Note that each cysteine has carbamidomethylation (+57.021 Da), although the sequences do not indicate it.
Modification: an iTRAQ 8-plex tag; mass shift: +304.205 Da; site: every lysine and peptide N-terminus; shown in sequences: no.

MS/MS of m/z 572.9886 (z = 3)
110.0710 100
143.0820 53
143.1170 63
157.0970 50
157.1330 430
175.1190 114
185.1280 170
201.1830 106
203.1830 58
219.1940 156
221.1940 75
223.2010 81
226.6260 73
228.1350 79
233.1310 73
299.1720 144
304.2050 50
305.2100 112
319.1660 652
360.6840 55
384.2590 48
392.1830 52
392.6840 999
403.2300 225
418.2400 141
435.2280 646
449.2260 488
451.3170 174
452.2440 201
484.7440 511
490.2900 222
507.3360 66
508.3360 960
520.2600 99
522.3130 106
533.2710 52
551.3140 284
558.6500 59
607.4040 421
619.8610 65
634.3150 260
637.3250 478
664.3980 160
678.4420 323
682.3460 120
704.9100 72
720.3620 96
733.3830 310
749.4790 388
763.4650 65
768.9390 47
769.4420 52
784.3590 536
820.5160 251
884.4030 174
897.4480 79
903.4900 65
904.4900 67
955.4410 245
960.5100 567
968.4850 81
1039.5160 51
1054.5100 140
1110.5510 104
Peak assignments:
- y1, 451.3170
- y2, 508.3360
- y3, 607.4040
- y3^2, 304.2050
- y4, 678.4420
- y5, 749.4790
- y6, 820.5160
- b3, 490.2900
- b4, 637.3250
- b5, 784.3590
- b6, 897.4480
- b7, 968.4850
- b8, 1039.5160
- b9, 1110.5510
- b5-CH4SO, 720.3620
- internal-AVG, 228.1350
- internal-AAVG, 299.1720
- whole tag, 305.2100
Candidate: GGAM[+15.9949]M[+15.9949]IAAAVGK (prob. 99%)
Species: Phaeodactylum tricornutum

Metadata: In terms of species, the sample is from Phaeodactylum tricornutum. Recorded for this sample: material: cells. Proteins were subjected to digestion with trypsin. Spectrometer: LTQ Orbitrap Velos.